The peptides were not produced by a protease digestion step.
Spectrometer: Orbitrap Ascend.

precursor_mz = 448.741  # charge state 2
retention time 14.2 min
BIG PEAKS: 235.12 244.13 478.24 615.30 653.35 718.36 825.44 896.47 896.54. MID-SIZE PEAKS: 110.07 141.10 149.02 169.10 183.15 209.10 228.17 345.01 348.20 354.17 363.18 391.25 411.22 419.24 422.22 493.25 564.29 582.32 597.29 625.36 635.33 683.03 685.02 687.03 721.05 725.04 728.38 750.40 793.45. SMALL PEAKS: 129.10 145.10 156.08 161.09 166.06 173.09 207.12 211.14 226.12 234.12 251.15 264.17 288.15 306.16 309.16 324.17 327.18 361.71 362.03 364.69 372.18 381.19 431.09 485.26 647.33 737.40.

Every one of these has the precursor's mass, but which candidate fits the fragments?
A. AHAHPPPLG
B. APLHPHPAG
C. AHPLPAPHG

Candidate B. How many b and y ions match? 4 for A, 13 for B and 7 for C.

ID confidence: high
Labelled peaks: y3 = 244.13; y8 = 825.44; b6 = 653.35; parent = 896.47; internal HP = 235.12; y5 = 478.24; y6 = 615.30; b4 = 419.24; b7 = 750.40; a2 = 141.10; immonium H = 110.07; y7 = 728.38; b2 = 169.10; a6 = 625.36; internal PLHPH = 582.32; internal PLH = 348.20; y4-18 = 363.18; internal PL-28 = 183.15; b8^2 = 411.22; a4 = 391.25; y4 = 381.19; internal LHPH = 485.26; internal LH = 251.15; internal HP-28 = 207.12; internal HPH = 372.18; internal PL = 211.14; y3-18 = 226.12; y7^2 = 364.69; b6^2 = 327.18; b3-18 = 264.17; internal HPA = 306.16